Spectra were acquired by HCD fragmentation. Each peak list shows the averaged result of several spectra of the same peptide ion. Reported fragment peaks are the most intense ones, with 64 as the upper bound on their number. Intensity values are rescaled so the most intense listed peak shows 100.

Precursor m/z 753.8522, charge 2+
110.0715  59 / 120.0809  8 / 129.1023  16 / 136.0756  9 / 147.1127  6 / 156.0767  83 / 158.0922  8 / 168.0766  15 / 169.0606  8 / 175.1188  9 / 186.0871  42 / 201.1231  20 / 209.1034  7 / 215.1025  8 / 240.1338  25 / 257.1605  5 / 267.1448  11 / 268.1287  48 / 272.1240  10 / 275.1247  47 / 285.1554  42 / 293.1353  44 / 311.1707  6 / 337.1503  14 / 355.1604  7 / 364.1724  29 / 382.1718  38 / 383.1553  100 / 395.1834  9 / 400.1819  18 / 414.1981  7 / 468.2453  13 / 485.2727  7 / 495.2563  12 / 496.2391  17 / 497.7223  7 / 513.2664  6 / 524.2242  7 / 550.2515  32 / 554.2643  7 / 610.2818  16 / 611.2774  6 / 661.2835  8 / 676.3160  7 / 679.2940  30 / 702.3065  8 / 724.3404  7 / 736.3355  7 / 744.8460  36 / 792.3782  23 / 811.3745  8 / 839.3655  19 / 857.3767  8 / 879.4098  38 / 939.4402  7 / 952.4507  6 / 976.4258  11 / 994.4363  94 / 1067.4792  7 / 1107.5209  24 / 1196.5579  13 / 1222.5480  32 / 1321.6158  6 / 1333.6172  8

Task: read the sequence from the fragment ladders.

Precursor (2+) at m/z 753.8522: neutral mass 1505.690 Da.

y ladder, read from the C-terminal end, beginning with water plus a proton (19.018):
y1 156.0767: +137.0589 = H
y2 293.1353: +137.0586 = H
y3 364.1724: +71.0371 = A
y4 550.2515: +186.0791 = W
y5 679.2940: +129.0425 = E
y6 792.3782: +113.0842 = L/I
y7 879.4098: +87.0316 = S
y8 994.4363: +115.0265 = perhaps D
y9 1107.5209: +113.0846 = L/I
y10 1222.5480: +115.0271 = D
y11 1321.6158: +99.0678 = V
Going from the last y ion to the whole peptide (MH+): 185.08 = a gap that fits A + N, or G + Q (order open)

Here is the b series, read from the N-terminus and starting from a proton (1.007):
b2 186.0871: +185.0798 = a gap that fits A + N, or G + Q (order open)
b3 285.1554: +99.0683 = V
b4 400.1819: +115.0265 = D
b5 513.2664: +113.0845 = L/I

Partial sequence: {185.0798}VDL{115.0265}SLEWAHH. L is written for L/I.

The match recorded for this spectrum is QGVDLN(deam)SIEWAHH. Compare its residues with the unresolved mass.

- QG: calculated 185.080, observed 185.0798
- N(deam): calculated 115.027, observed 115.0265
The peptide's calculated mass is 1505.690 Da.

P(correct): 99%
Peak annotations: 110.0715 is immonium H, 156.0767 is y1, 158.0922 is a2, 168.0766 is b2-H2O, 169.0606 is b2-NH3, 186.0871 is b2, 201.1231 is SI internal, 209.1034 is AH internal, 215.1025 is VD internal, 257.1605 is a3, 267.1448 is b3-H2O, 268.1287 is b3-NH3, 272.1240 is GVD internal, 275.1247 is y2-H2O, 285.1554 is b3, 293.1353 is y2, 364.1724 is y3, 382.1718 is b4-H2O, 383.1553 is b4-NH3, 395.1834 is WAH internal, 400.1819 is b4, 485.2727 is a5, 495.2563 is b5-H2O, 496.2391 is b5-NH3, 497.7223 is y8(2+), 513.2664 is b5, 524.2242 is EWAH internal, 550.2515 is y4, 554.2643 is y9(2+), 610.2818 is b6-H2O, 611.2774 is b6-H2O iso1, 661.2835 is y5-H2O, 676.3160 is b12(2+), 679.2940 is y5, 744.8460 is p-H2O(2+), 792.3782 is y6, 811.3745 is b8-NH3, 879.4098 is y7, 939.4402 is b9-H2O, 976.4258 is y8-H2O, 994.4363 is y8, 1107.5209 is y9, 1196.5579 is b11-H2O, 1222.5480 is y10, 1321.6158 is y11, 1333.6172 is b12-H2O